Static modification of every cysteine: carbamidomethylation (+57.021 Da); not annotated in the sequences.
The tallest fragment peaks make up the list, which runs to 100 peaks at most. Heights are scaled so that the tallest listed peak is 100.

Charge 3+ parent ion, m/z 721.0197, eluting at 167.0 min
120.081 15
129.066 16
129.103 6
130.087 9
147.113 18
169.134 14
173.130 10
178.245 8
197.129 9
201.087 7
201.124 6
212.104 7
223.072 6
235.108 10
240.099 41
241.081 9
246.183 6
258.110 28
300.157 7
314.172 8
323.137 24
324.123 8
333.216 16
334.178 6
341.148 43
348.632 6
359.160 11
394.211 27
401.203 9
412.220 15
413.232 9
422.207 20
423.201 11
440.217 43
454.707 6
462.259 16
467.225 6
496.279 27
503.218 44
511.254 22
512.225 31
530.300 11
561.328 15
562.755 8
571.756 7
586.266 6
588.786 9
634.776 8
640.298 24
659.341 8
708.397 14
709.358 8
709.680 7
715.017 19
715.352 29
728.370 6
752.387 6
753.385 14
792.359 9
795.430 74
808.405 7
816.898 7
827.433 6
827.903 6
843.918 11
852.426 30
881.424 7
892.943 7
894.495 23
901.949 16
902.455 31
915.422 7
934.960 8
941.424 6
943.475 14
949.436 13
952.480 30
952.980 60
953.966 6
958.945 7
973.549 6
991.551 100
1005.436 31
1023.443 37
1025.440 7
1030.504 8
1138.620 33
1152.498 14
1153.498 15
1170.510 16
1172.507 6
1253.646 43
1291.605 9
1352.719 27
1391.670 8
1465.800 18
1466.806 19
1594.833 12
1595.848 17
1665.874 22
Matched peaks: {"y1": 147.113, "y2": 246.183, "y3": 333.216, "y4": 462.259, "y5": 561.328, "y6": 708.397, "y7": 795.430, "y8": 894.495, "y9": 991.551, "y9++": 496.279, "y10": 1138.620, "y11": 1253.646, "y12": 1352.719, "y13": 1465.800, "y14++": 816.898, "y15++": 852.426, "y16++": 901.949, "y17++": 952.480, "b2": 258.110, "b3": 359.160, "b9": 1023.443, "b10": 1170.510, "y1-H2O": 129.103, "y1-NH3": 130.087, "y9-H2O": 973.549, "y15-NH3++": 843.918, "y16-H2O++": 892.943, "y17-H2O++": 943.475, "b2-H2O": 240.099, "b2-NH3": 241.081, "b3-H2O": 341.148, "b4-H2O": 440.217, "b5-H2O": 511.254, "b9-H2O": 1005.436, "b10-H2O": 1152.498, "b10-NH3": 1153.498, "parent-H2O+++": 715.017, "parent-NH3+++": 715.352, "int. PV-CO": 169.134, "int. TV-CO": 173.130, "int. PV": 197.129, "int. TV": 201.124, "int. SF": 235.108, "int. VSF": 334.178, "int. PVSFV": 530.300, "int. PVSFVE": 659.341, "imm F": 120.081, "y16++ 13C": 902.455, "y17++ 13C": 952.980, "y13 13C": 1466.806}
Candidate peptides: {"EQTVAELVDFPVSFVESVK plus a potassium ion in place of a proton (+37.956 Da), site not determined": "strong"}
Source protein: Vitellogenin-5 (vit-5, P06125)
Position in protein: 1577-1595
Neutral mass: 2160.037 Da

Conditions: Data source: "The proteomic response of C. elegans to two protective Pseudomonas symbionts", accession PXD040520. The sample comes from Caenorhabditis elegans. About 1,500 worms per replicate were lysed with SDS/guanidinium buffer, sonicated with glass beads, reduced, alkylated and digested by SP3. Label-free DDA HCD nanoLC-MS/MS used a 2 h gradient on a 50 cm C18 column with an Orbitrap Fusion Lumos. Sample details: material: whole body; genotype: wild type; treatment: Pseudomonas lurida MYb11; time: 12 h post L4 (young adult); medium: peptone-free medium plates. Proteins were proteolysed with trypsin. Acquisition: HCD on Orbitrap Fusion Lumos.